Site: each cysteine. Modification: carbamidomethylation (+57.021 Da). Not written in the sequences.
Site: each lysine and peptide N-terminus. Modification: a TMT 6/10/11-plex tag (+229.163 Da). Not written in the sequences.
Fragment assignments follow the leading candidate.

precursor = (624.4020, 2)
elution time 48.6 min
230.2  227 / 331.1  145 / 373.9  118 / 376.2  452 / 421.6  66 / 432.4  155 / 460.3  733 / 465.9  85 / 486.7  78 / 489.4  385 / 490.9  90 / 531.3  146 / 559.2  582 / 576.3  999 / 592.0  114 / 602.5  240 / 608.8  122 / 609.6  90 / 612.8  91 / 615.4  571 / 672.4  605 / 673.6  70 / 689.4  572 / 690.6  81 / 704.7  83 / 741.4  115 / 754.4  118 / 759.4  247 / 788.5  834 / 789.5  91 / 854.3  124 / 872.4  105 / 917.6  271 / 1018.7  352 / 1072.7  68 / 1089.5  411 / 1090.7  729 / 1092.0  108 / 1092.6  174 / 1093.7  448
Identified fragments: y1 = 376.2, y2 = 489.4, y3 = 576.3, y4 = 689.4, y5 = 788.5, y6 = 917.6, b1 = 331.1, b2 = 460.3, b3 = 559.2, b4 = 672.4, b5 = 759.4, b6 = 872.4, b5-H2O = 741.4, a3 = 531.3, precursor-H2O^2 = 615.4, y4 M+1 = 690.6, y5 M+1 = 789.5
Top candidate: TEVLSLK
Assignment confidence: almost certain, 99%
Modifications: only the fixed ones
Elemental formula: C51[13C]8H104N10[15N]2O16
Precursor mass error: -0.6 ppm
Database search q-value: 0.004
From protein: E3 ubiquitin-protein ligase DTX3L (Dtx3l, Q3UIR3)
Position in protein: 454-460
Species: Mus musculus
Precursor neutral mass: 1246.789 Da
Order taken from the database: none

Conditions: The study covers Homo sapiens and Mus musculus. Sample details: material: sorted blood reticulocytes; method: TMT multiplexed, SPS-MS3 with FAIMS; fraction: BPRP fraction 12. The proteins underwent trypsin digestion. Spectra were acquired by CID fragmentation. The fragment scans are low resolution (about ±0.5 m/z).